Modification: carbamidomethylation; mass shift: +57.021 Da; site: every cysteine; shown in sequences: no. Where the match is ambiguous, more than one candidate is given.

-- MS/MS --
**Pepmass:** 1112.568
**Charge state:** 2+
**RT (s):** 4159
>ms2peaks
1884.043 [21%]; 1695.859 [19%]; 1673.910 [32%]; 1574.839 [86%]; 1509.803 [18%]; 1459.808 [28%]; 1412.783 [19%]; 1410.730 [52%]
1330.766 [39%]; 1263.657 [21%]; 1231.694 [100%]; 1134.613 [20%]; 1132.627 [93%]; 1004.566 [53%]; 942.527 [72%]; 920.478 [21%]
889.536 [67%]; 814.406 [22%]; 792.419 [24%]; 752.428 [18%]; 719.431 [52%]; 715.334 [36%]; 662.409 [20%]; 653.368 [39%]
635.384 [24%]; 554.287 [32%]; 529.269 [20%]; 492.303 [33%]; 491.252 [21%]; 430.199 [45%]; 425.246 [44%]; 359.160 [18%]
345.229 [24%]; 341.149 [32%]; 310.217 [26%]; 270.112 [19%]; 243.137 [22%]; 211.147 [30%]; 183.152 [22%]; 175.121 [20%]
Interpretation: DATAAVDAVFETIQSTLSAGEK
Estimated confidence: 0.90
PTMs: none
Chemical formula: C95H154N24O37
Calculated monoisotopic mass: 2223.0907 Da
Backbone bonds with an ion: 10 of 21
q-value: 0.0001
Measured neutral mass: 2223.121 Da
Order taken from the database: D1-A4, D7-A8, T12-I13, S15-L17, S18-K22
Peak labels:
491.252,y5
792.419,y8
920.478,y9
1134.613,y11
1263.657,y12
1410.730,y13
1509.803,y14
1695.859,y16
359.160,b4
430.199,b5
529.269,b6
715.334,b8
814.406,b9
270.112,b3-H2O
341.149,b4-H2O

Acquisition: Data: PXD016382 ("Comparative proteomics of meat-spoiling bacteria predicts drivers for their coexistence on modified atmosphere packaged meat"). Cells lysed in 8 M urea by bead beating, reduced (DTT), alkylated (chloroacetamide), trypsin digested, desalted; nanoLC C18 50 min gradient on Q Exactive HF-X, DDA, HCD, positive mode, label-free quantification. Recorded for this sample: material: bacterial cells; medium: meat simulation medium; time: exponential growth phase. Proteins were subjected to digestion with trypsin. Note that the data were acquired on Q Exactive HF-X with HCD fragmentation.